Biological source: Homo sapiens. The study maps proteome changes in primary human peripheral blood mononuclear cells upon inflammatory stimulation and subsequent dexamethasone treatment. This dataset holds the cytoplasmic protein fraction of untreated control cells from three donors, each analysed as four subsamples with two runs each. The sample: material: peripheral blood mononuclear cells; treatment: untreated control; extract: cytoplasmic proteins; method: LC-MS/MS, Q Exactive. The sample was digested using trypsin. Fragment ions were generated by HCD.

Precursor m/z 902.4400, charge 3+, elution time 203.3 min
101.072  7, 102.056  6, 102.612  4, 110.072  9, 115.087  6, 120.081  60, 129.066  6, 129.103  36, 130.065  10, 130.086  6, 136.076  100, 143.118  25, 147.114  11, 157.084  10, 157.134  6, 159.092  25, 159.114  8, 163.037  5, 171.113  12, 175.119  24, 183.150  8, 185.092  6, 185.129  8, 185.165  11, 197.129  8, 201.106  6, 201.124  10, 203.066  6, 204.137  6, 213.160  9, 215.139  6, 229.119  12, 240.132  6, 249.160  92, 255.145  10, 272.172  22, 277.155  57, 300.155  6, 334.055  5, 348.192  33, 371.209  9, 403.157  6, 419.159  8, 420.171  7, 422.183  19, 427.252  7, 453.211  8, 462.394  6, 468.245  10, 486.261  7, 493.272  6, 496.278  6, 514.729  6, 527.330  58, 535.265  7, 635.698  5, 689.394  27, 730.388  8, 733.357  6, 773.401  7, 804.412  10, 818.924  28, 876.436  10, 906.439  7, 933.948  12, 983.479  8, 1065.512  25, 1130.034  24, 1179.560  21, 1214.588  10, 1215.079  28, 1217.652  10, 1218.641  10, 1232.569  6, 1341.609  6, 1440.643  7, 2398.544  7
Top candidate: YIAVEYVDDTQ(deam)FLRFDSDAAIPR - very likely, 85%; YIAVEYVDDTQFLRFDSDAAIPR at M+1 - long shot, 5%
The extra dalton could be deamidation or an isotope peak.
PTMs: deamidation on Q11
Calculated mass: 2704.3021 Da
Precursor mass error: -1.4 ppm
Intensity explained: 56%
Protein match: HLA class I histocompatibility antigen, alpha chain F (HLA-F, P30511)
Position in protein: 43-65
Organism: Homo sapiens
Measured neutral mass: 2704.298 Da
Ion assignments for the first candidate: 136.076 Imm-Y, 249.160 a2, 120.081 Imm-F, 527.330 y5, 277.155 b2, 348.192 b3, 1215.079 y21^2+, 143.118 AV-CO internal, 1065.512 y18^2+, 175.119 y1, 1130.034 y19^2+, 272.172 y2, 1179.560 y20^2+, 229.119 VE internal, 171.113 AV internal, 201.124 VE-CO internal, 255.145 y2-NH3, 185.129 IA internal, 102.056 Imm-E, 203.066 DS internal, 300.155 AVE internal, 157.134 IA-CO internal